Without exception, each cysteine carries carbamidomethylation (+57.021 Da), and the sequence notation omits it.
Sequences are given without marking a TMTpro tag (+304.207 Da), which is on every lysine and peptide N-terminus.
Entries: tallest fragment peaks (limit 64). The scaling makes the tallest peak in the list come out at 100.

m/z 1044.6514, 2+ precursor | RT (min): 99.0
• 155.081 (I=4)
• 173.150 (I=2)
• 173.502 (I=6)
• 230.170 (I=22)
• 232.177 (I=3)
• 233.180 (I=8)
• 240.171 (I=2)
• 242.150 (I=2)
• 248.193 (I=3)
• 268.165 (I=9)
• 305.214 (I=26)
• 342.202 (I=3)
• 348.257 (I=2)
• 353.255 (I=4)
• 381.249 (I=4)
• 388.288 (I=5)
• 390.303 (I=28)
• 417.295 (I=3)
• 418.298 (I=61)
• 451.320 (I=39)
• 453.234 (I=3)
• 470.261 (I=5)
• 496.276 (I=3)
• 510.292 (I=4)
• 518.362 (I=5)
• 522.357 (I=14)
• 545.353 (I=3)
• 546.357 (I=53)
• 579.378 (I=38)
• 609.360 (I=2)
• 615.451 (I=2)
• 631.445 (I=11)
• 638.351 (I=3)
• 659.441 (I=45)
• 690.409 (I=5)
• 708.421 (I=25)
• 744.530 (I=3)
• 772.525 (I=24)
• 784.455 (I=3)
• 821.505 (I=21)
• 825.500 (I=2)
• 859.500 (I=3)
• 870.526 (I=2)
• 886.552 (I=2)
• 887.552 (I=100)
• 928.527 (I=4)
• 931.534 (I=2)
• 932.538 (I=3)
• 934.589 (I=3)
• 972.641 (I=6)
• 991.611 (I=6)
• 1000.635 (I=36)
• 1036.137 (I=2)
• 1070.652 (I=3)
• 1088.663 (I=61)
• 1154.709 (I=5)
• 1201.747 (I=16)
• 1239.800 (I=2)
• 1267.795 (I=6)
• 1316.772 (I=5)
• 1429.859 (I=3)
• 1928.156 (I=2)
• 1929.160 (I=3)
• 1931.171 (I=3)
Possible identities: {"IQLLDLPGIIEGAK": "99%"}
From protein: Developmentally-regulated GTP-binding protein 1 (Drg1, Q5I0F0) | Species: Rattus norvegicus
Fragment ions: 887.552 b5; 418.298 b1; 1088.663 y8; 546.357 b2; 659.441 b3; 451.320 y1; 579.378 y3; 1000.635 b6; 390.303 a1; 305.214 intact tag; 708.421 y4; 772.525 b4; 821.505 y5; 1201.747 y9; 522.357 y2; 631.445 a3; 268.165 LPG internal; 991.611 y7; 972.641 a6; 1267.795 b9; 1316.772 y10; 690.409 y4-H2O; 1154.709 b8; 518.362 a2; 470.261 QLLD internal; 510.292 PGIIE internal; 155.081 PG internal; 381.249 LPGI internal; 1070.652 y8-H2O; 342.202 LLD internal; 1429.859 y11; 934.589 y6; 744.530 a4; 242.150 QL internal; 1239.800 a9; 870.526 b5-NH3; 1036.137 p-NH3^2

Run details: Sample organism: Rattus norvegicus. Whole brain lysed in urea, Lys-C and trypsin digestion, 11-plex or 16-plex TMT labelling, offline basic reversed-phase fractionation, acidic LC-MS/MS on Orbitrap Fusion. Conditions of this sample: material: whole brain. The peptides come from proteins digested with trypsin. Note that the data were acquired on Orbitrap Fusion with HCD fragmentation.